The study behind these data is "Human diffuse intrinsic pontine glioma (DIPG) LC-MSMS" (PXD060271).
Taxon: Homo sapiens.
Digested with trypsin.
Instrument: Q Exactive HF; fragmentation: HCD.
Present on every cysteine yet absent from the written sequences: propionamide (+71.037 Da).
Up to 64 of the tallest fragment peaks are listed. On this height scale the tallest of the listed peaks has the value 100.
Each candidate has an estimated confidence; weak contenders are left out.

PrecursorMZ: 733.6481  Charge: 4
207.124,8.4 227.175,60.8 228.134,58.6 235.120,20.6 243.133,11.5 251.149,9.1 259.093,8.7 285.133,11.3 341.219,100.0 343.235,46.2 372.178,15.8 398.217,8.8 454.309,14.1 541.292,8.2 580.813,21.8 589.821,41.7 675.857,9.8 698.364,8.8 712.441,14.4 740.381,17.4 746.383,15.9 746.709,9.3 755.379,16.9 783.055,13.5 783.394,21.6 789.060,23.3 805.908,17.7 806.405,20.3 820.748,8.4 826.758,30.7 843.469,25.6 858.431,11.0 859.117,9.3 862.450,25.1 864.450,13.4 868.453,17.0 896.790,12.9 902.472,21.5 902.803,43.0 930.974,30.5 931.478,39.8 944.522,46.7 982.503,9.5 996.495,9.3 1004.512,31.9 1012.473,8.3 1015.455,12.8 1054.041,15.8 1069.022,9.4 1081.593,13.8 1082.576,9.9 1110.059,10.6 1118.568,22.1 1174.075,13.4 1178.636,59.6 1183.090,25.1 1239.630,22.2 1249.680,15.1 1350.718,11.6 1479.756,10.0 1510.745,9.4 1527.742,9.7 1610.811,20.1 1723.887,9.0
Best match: LINLLEEVFHLMETAPHTMIQQPVK
Certainty: 0.99
Elemental formula: C133H215N33O37S2
Monoisotopic mass: 2930.5398 Da
Precursor error: +8.0 ppm
Share of listed intensity explained: 85%
Cleavages seen: 19 of 24
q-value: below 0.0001
Protein match: Protein virilizer homolog (VIRMA, Q69YN4)
Observed mass: 2930.563 Da
Residues whose order the peaks leave open: I20-Q22, P23-K25
Assignments:
207.124,8.4[internal PH-CO] 227.175,60.8[b2] 228.134,58.6[internal IN] 235.120,20.6[internal PH] 243.133,11.5[internal LE] 251.149,9.1[internal HL] 259.093,8.7[internal EE] 285.133,11.3[internal FH] 341.219,100.0[b3] 343.235,46.2[y3] 372.178,15.8[internal LEE] 398.217,8.8[internal FHL] 454.309,14.1[b4] 541.292,8.2[y9++] 580.813,21.8[y10-H2O++] 589.821,41.7[y10++] 675.857,9.8[y12++] 698.364,8.8[none] 712.441,14.4[y6] 740.381,17.4[y13++] 746.383,15.9[none] 746.709,9.3[none] 755.379,16.9[none] 783.055,13.5[none] 783.394,21.6[none] 789.060,23.3[y20+++] 805.908,17.7[y14++] 806.405,20.3[y14++ isotope] 820.748,8.4[none] 826.758,30.7[y21+++] 843.469,25.6[y7] 858.431,11.0[none] 859.117,9.3[none] 862.450,25.1[y15++] 864.450,13.4[y22+++] 868.453,17.0[b15-H2O++] 896.790,12.9[none] 902.472,21.5[y23+++] 902.803,43.0[y23+++ isotope] 930.974,30.5[y16++] 931.478,39.8[y16++ isotope] 944.522,46.7[y8] 982.503,9.5[none] 996.495,9.3[none] 1004.512,31.9[y17++] 1012.473,8.3[none] 1015.455,12.8[none] 1054.041,15.8[y18++] 1069.022,9.4[none] 1081.593,13.8[y9] 1082.576,9.9[none] 1110.059,10.6[y19-NH3++] 1118.568,22.1[y19++] 1174.075,13.4[y20-H2O++] 1178.636,59.6[y10] 1183.090,25.1[y20++] 1239.630,22.2[y21++] 1249.680,15.1[y11] 1350.718,11.6[y12] 1479.756,10.0[y13] 1510.745,9.4[none] 1527.742,9.7[none] 1610.811,20.1[y14] 1723.887,9.0[y15]